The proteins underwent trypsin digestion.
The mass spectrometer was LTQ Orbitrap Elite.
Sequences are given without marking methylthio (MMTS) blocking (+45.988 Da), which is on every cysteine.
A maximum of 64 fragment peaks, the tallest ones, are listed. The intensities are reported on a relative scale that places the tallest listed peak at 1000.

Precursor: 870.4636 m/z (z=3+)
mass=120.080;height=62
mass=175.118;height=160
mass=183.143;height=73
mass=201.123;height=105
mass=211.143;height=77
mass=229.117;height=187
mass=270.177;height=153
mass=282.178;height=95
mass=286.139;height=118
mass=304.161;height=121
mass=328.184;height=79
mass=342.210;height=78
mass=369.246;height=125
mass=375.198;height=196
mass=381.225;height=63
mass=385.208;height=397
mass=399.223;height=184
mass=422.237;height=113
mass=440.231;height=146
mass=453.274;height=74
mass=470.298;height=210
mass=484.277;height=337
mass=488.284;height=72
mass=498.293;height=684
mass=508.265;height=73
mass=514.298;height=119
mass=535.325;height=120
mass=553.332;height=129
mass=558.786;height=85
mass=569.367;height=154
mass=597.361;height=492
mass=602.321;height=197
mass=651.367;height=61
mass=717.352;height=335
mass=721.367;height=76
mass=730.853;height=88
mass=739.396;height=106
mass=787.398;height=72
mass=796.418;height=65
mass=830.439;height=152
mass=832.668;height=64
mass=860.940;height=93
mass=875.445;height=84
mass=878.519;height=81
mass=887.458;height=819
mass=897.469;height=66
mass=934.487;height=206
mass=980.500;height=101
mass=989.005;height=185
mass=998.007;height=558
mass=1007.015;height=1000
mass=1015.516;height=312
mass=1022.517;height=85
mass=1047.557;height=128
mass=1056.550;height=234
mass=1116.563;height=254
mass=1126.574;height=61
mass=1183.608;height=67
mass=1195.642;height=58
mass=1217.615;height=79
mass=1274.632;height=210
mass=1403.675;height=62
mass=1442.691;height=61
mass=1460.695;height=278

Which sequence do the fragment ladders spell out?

Since the precursor at m/z 870.4636 has charge 3+, its neutral mass is 2608.369 Da.

y fragments, read from the C-terminus, starting with one water and one proton (19.018):
y1 175.118: +156.100 = R
y2 304.161: +129.043 = a gap consistent with E
y3 375.198: +71.037 = A
y4 488.284: +113.086 = L/I
y5 602.321: +114.037 = N
y6 717.352: +115.031 = D
y7 830.439: +113.087 = L/I
y8 887.458: +57.019 = G
y9 1015.516: +128.058 = Q
y10 1116.563: +101.047 = T
y11 1217.615: +101.052 = T
y12 1274.632: +57.017 = G
y13 1403.675: +129.043 = E
y14 1460.695: +57.020 = G
From the final y ion to the full peptide (MH+): 1148.68 = a stretch that the mass alone does not identify

b ladder (N-terminus first), start = proton (1.007):
b2 229.117: +228.110 = a gap that could be D + L/I, or E + V, or M + P
b4 399.223: +170.106 = a gap that could be A + V, or G + L/I
b5 498.293: +99.070 = V
b6 597.361: +99.068 = V

Joining the ladders at b 597.361 and y 1460.695: 552.33 = a stretch that the mass alone does not identify

Reading, N- to C-terminus: {228.110}{170.106}VV{552.33}GEGTTQGLDNLA{129.043}R (unresolved stretches are given as masses). L stands for leucine or isoleucine, which have the same mass.

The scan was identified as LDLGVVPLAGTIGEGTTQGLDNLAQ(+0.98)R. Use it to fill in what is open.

Gap 228.110 -> LD (228.111)
Gap 170.106 -> LG (170.106)
Gap 552.33 -> PLAGTI (552.327)
Gap 129.043 -> Q(+0.98) (129.043)
Its calculated mass is 2608.371 Da, and the precursor gives 2608.369.

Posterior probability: 99%
Fragment annotation: 175.118 is y1 | 201.123 is a2 | 211.143 is int(PL) | 229.117 is b2 | 282.178 is int(PLA) | 286.139 is int(DLG) | 304.161 is y2 | 375.198 is y3 | 385.208 is int(DLGV) | 399.223 is b4 | 470.298 is a5 | 488.284 is y4 | 498.293 is b5 | 508.265 is y9++ | 553.332 is int(PLAGTI) | 558.786 is y10++ | 569.367 is a6 | 597.361 is b6 | 602.321 is y5 | 717.352 is y6 | 730.853 is y14++ | 787.398 is y15++ | 830.439 is y7 | 887.458 is y8 | 998.007 is y20-H2O++ | 1007.015 is y20++ | 1015.516 is y9 | 1056.550 is y21++ | 1116.563 is y10 | 1217.615 is y11 | 1274.632 is y12 | 1403.675 is y13 | 1442.691 is y14-H2O | 1460.695 is y14